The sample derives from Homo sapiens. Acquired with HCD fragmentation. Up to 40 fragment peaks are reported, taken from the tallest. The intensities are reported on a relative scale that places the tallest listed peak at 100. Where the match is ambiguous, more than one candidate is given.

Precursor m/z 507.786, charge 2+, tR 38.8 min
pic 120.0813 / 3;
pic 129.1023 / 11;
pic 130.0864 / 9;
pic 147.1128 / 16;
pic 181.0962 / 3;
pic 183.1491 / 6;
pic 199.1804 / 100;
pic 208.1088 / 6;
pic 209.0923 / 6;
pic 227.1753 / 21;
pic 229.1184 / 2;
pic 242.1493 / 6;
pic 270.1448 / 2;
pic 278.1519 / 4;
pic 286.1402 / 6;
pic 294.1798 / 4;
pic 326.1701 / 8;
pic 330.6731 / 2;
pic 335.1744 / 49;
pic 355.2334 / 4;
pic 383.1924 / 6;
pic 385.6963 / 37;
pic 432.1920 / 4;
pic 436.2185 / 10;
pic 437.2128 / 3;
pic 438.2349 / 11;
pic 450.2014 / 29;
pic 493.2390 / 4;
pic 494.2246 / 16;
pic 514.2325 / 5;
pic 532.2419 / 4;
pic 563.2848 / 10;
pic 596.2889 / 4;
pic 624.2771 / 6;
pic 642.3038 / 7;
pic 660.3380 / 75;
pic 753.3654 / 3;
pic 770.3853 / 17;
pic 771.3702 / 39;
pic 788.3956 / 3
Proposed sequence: LIQPIDGMK, secure, 99%
Modified residues: none | Calculated monoisotopic mass: 1013.5580 Da | Taxon: Homo sapiens | Measured neutral mass: 1013.557 Da | Order taken from the database: none
Peak identities:
pic 120.0813 / 3 (?);
pic 129.1023 / 11 (y1-H2O);
pic 130.0864 / 9 (y1-NH3);
pic 147.1128 / 16 (y1);
pic 181.0962 / 3 (?);
pic 183.1491 / 6 (?);
pic 199.1804 / 100 (a2);
pic 208.1088 / 6 (?);
pic 209.0923 / 6 (?);
pic 227.1753 / 21 (b2);
pic 229.1184 / 2 (internal ID);
pic 242.1493 / 6 (internal IQ);
pic 270.1448 / 2 (?);
pic 278.1519 / 4 (y2);
pic 286.1402 / 6 (internal IDG);
pic 294.1798 / 4 (?);
pic 326.1701 / 8 (internal PID);
pic 330.6731 / 2 (y6++);
pic 335.1744 / 49 (y3);
pic 355.2334 / 4 (b3);
pic 383.1924 / 6 (internal PIDG);
pic 385.6963 / 37 (y7-H2O++);
pic 432.1920 / 4 (y4-H2O);
pic 436.2185 / 10 (?);
pic 437.2128 / 3 (?);
pic 438.2349 / 11 (?);
pic 450.2014 / 29 (y4);
pic 493.2390 / 4 (?);
pic 494.2246 / 16 (?);
pic 514.2325 / 5 (internal PIDGM);
pic 532.2419 / 4 (?);
pic 563.2848 / 10 (y5);
pic 596.2889 / 4 (?);
pic 624.2771 / 6 (?);
pic 642.3038 / 7 (?);
pic 660.3380 / 75 (y6);
pic 753.3654 / 3 (?);
pic 770.3853 / 17 (y7-H2O);
pic 771.3702 / 39 (y7-NH3);
pic 788.3956 / 3 (y7)